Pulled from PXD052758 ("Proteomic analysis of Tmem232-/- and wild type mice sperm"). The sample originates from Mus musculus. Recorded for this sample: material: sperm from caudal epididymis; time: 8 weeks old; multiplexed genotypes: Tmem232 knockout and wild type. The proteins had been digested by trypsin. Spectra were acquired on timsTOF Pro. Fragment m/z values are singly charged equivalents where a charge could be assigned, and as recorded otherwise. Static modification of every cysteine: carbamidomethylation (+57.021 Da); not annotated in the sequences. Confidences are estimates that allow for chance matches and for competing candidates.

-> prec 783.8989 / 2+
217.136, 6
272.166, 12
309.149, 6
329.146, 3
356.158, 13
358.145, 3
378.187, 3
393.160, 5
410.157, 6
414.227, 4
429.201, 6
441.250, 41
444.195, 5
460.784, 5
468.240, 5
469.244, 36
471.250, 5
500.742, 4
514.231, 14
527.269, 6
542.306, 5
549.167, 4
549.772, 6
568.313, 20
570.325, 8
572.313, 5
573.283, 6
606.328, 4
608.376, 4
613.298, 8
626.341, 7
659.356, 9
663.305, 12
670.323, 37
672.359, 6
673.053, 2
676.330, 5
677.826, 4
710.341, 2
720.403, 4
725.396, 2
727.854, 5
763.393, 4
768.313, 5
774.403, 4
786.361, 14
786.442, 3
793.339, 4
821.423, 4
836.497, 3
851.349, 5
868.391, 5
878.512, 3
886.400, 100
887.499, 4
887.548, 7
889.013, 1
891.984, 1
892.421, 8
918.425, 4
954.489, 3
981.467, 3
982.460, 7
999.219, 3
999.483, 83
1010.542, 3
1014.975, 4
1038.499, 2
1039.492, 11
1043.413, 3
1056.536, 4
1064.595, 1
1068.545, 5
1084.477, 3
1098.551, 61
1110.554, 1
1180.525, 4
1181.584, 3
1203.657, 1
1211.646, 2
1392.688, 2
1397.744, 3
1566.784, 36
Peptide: (-17.03)-QLMIVITDGVSHDR
Estimated confidence: firm, 99%
PTMs: cyclisation to pyroglutamate on the N-terminus
Calculated mass: 1565.7872 Da
Precursor mass error: -2.5 ppm
Share of listed intensity explained: 62%
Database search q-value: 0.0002
Species: Mus musculus
Residues the ladder does not order: Q1-M3, T7-D8, S11-D13
Identified fragments:
886.400	y_8+
999.483	y_9+
1098.551	y_10+
441.250	a_4+
670.323	y_6+
1566.784	precursor+
469.244	b_4+
568.313	b_5+
514.231	y_4+
356.158	b_3+
613.298	y_5+
982.460	y_9-NH3+
549.772	y_10++
868.391	y_8-H2O+
768.313	y_7-NH3+
606.328	y_11++
981.467	y_9-H2O+
954.489	b_9+
1211.646	y_11+
1392.688	b_13+